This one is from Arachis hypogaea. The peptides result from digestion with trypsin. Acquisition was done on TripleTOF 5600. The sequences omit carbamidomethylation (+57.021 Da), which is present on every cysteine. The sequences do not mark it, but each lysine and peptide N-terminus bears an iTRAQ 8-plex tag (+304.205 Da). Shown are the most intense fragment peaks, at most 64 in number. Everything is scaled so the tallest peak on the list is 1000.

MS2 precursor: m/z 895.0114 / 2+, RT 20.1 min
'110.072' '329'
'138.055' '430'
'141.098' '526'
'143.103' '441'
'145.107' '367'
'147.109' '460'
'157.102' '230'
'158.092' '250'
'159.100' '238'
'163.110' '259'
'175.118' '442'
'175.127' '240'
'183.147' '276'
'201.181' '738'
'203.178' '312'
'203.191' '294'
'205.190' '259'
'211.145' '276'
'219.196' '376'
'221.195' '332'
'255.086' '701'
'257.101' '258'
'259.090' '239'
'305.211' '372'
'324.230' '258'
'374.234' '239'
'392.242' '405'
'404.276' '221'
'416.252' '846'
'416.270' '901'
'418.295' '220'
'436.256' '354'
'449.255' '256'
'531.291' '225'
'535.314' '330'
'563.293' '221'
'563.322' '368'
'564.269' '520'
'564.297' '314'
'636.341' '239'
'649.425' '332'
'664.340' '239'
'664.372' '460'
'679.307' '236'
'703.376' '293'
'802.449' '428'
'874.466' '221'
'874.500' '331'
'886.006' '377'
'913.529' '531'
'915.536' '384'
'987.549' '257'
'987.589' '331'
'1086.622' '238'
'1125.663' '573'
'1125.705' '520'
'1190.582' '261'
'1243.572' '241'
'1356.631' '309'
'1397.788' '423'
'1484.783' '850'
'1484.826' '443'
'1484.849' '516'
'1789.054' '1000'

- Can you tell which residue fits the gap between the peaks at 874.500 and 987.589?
  Here the gap is 113.089, a match for leucine or isoleucine (L/I) with its residue mass of 113.084.

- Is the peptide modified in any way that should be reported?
  None to report.

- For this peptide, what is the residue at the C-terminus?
  Arginine [R].

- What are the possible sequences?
  SGNTPILVATDVAAR 99%

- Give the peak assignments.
  158.092 = y1-NH3+; 175.118 = y1+; 324.230 = PIL internal; 392.242 = b1+; 416.270 = y4+; 449.255 = y9-H2O++; 531.291 = y5+; 535.314 = a3+; 563.322 = b3+; 664.372 = b4+; 703.376 = y7+; 802.449 = y8+; 874.500 = b6+; 886.006 = parent-H2O++; 915.536 = y9+; 987.589 = b7+; 1125.663 = y11+; 1397.788 = y14+

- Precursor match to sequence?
  Computed m/z 895.0097, giving +1.9 ppm error.